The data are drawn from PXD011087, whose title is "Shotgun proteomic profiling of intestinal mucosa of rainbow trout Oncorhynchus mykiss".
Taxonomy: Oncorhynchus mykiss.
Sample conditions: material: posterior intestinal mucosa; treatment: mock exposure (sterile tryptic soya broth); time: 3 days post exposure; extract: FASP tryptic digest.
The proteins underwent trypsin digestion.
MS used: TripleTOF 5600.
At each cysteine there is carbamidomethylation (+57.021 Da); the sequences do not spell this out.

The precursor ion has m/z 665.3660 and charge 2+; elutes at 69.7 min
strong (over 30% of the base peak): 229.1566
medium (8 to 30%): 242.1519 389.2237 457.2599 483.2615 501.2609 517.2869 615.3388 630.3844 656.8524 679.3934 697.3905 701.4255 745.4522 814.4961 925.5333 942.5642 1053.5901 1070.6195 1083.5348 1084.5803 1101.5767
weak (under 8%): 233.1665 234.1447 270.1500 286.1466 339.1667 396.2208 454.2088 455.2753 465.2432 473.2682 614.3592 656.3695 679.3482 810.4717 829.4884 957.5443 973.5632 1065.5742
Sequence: LGGSSVITLEGSPL
Match probability: 90%
PTMs: none
Molecular formula: C58H100N14O21
Explained intensity: 46%
Backbone bonds with an ion: 5 of 13
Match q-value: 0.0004
Fragment annotation: 229.1566 is y2, 483.2615 is b6-H2O, 501.2609 is b6, 614.3592 is b7, 615.3388 is y6, 656.3695 is precursor-H2O 2+, 656.8524 is precursor-NH3 2+, 697.3905 is b8-H2O, 810.4717 is b9-H2O, 829.4884 is y8, 957.5443 is b10, 1084.5803 is y11-H2O, 1101.5767 is b12